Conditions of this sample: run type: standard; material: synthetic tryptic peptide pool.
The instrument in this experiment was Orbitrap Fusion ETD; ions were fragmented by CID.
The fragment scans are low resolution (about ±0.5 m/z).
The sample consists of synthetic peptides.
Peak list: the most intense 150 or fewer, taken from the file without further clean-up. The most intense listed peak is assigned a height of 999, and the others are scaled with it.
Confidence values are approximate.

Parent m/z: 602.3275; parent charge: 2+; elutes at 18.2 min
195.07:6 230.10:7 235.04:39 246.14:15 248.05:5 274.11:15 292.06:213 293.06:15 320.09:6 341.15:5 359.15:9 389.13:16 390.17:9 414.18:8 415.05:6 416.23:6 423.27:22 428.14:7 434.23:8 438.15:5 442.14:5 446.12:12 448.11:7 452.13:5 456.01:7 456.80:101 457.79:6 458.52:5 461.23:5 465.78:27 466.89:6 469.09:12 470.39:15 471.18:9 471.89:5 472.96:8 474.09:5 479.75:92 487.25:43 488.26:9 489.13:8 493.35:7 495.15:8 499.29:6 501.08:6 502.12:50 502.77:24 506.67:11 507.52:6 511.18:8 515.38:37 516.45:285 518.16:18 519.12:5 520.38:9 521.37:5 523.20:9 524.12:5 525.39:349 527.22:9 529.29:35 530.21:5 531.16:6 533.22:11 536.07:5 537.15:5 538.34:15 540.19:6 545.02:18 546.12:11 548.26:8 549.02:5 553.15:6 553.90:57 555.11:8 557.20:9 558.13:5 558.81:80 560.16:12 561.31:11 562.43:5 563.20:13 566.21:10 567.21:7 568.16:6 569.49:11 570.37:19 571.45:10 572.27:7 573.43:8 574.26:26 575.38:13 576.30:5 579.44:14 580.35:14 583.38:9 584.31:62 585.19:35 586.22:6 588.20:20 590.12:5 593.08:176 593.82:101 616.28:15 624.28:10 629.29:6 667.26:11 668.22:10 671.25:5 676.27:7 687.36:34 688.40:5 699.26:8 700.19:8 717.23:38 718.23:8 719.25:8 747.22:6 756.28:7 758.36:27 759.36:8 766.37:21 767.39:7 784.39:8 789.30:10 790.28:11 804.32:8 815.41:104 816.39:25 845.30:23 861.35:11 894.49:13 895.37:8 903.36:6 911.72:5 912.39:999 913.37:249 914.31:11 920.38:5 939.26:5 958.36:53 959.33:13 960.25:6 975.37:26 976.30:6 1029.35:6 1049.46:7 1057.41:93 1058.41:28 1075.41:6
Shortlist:
1. PGHPGAAEQLVK - 99%
Monoisotopic mass: 1202.6408 Da
Mass error: -0.3 ppm
Matched intensity: 68%
Backbone bonds with an ion: 11 of 11
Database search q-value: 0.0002
Observed mass: 1202.640 Da
Fragment ions: b3 292.06, b9(2+) 423.27, y9(2+) 456.80, b10(2+) 479.75, y4 487.25, y4 isotope 488.26, y10-18(2+) 516.45, y10(2+) 525.39, b11(2+) 529.29, y11(2+) 553.90, b7 588.20, parent-18(2+) 593.08, y6 687.36, y6 isotope 688.40, b8 717.23, b8 isotope 718.23, y7 758.36, y7 isotope 759.36, y8 815.41, y8 isotope 816.39, b9 845.30, y9 912.39, y9 isotope 913.37, b10 958.36, b10 isotope 959.33, b11 1057.41, b11 isotope 1058.41